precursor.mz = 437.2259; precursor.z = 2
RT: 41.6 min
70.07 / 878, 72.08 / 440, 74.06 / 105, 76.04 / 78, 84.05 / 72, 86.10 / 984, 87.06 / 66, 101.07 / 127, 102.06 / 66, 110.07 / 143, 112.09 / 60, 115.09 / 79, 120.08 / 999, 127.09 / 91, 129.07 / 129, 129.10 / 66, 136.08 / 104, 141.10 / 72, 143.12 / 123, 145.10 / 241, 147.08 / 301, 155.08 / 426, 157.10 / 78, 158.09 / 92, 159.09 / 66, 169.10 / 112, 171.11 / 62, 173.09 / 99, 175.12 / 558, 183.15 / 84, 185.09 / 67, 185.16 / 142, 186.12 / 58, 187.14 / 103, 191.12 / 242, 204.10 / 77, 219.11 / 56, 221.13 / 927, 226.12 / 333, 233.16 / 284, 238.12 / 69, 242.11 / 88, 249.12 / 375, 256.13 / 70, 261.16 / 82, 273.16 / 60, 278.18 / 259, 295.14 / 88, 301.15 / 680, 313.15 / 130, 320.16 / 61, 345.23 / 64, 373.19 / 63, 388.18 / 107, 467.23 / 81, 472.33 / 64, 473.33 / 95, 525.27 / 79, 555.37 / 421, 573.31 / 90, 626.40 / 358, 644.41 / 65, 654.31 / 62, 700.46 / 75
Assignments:
ion	m/z
y1 +G	76.04
y2 +A	147.08
y3 +G	204.10
y4 +P	301.15
y5 +S	388.18
b2 +LF	261.16
b6	573.31
y2-H2O	129.07
a2	233.16
int GPA	226.12
int PAS-H2O	238.12
int SPG	242.11
int PAS	256.13
int GPAS	313.15
int FGPA	373.19
imm P	70.07
imm L/I	86.10
imm F	120.08
Call: LFGPASPGAG [99%]
Calculated mass: 872.4392 Da
Mass error: -2.3 ppm
Intensity explained: 43%
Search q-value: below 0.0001
Protein match: GH26 domain-containing protein (FRAAL1792, Q0RPT5)
Protein's organism: Frankia alni
Neutral mass: 872.437 Da
Probable co-eluting peptide: TFAPIGIR [z=2] - y1 175.12, b2 249.12, b3 320.16, y3 345.23, y5 555.37, y6 626.40

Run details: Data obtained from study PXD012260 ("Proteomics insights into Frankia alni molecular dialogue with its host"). The sample is from Frankia alni ACN14a. Sample details: strain: ACN14a. Digestion enzyme: trypsin. Acquired on Q Exactive.